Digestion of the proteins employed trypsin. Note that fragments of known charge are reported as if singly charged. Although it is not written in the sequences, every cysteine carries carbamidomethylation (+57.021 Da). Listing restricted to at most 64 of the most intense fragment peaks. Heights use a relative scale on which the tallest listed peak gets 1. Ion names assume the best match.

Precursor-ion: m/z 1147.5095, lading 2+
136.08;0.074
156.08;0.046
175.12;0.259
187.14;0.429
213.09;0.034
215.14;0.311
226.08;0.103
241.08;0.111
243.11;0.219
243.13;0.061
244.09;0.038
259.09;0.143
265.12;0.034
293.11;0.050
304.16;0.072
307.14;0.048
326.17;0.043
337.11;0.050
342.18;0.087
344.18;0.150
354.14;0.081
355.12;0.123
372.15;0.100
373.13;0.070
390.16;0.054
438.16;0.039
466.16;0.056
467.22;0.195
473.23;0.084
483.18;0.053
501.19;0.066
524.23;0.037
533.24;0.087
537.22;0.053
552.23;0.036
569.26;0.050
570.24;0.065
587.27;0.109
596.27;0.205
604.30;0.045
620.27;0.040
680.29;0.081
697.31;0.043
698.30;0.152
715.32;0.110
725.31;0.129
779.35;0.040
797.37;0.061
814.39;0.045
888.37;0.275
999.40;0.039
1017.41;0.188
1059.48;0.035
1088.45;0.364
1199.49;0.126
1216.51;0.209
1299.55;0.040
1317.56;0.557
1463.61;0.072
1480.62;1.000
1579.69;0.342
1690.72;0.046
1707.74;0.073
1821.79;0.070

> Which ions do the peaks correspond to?
175.12 = y1 +R; 304.16 = y2 +E; 467.22 = y3 +Y; 596.27 = y4 +E; 725.31 = y5 +E; 888.37 = y6 +Y; 1017.41 = y7 +E; 1088.45 = y8 +A; 1216.51 = y9 +Q; 1317.56 = y10 +T; 1480.62 = y11 +Y; 1579.69 = y12 +V; 1707.74 = y13 +Q; 1821.79 = y14 +N; 215.14 = b2 +TL; 344.18 = b3 +E; 473.23 = b4 +E; 587.27 = b5 +N; 715.32 = b6 +Q; 814.39 = b7 +V; 999.40 = y7-H2O; 1199.49 = y9-NH3; 1299.55 = y10-H2O; 1463.61 = y11-NH3; 1690.72 = y13-NH3; 326.17 = b3-H2O; 569.26 = b5-H2O; 570.24 = b5-NH3; 697.31 = b6-H2O; 698.30 = b6-NH3; 797.37 = b7-NH3; 187.14 = a2; 226.08 = int(EN-H2O); 241.08 = int(EE-H2O); 243.11 = int(NQ); 243.13 = int(LE); 244.09 = int(EN); 259.09 = int(EE); 265.12 = int(YT); 293.11 = int(EY); 342.18 = int(NQV); 355.12 = int(EEN-H2O); 373.13 = int(EEN); 501.19 = int(EENQ); 136.08 = immonium Y

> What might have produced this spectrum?
1. TLEENQVYTQAEYEEYER | 99%

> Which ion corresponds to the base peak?
mz=1480.62; ion=y11; description=the last 11 residues (YTQAEYEEYER), charge 1+

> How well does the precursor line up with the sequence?
Against the calculated m/z of 1147.5084, the error is +1.0 ppm.